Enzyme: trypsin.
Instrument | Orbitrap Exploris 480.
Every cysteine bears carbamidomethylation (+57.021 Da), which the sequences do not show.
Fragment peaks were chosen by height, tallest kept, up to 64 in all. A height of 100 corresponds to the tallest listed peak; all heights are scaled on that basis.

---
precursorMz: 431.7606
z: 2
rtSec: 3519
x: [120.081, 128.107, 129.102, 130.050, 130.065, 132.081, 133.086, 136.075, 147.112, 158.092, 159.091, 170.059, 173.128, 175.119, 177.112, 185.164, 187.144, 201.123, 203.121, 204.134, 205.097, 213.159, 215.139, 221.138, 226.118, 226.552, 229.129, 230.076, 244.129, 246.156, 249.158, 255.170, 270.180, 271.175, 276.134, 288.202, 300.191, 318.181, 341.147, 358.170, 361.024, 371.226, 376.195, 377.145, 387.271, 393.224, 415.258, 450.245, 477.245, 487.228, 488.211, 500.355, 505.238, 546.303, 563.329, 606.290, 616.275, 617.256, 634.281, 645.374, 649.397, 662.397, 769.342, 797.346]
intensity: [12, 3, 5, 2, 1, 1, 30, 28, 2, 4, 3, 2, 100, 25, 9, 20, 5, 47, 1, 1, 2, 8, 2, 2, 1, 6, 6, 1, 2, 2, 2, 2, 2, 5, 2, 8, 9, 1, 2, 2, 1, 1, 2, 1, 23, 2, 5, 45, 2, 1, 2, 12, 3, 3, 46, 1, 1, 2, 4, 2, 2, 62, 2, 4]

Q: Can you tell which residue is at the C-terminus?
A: R, arginine.

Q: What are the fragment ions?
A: 175.119 y1, 246.156 y2, 393.224 y3, 450.245 y4, 563.329 y5, 662.397 y6, 201.123 b2, 300.191 b3, 158.092 y1-NH3, 229.129 y2-NH3, 376.195 y3-NH3, 546.303 y5-NH3, 645.374 y6-NH3, 173.128 a2, 185.164 int. IV-CO, 205.097 int. GF, 213.159 int. IV, 270.180 int. VIG, 276.134 int. GFA, 318.181 int. IGF, 120.081 Imm-F

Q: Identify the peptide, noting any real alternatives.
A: SIVIGFAR, 99%

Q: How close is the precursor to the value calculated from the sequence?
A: Calculated m/z: 431.7609; error: -0.7 ppm.

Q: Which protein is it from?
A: Acetyl-CoA carboxylase, carboxyltransferase component (Subunits alpha and beta) (Ferpe_1626, H9UDU2), residues 306 to 313.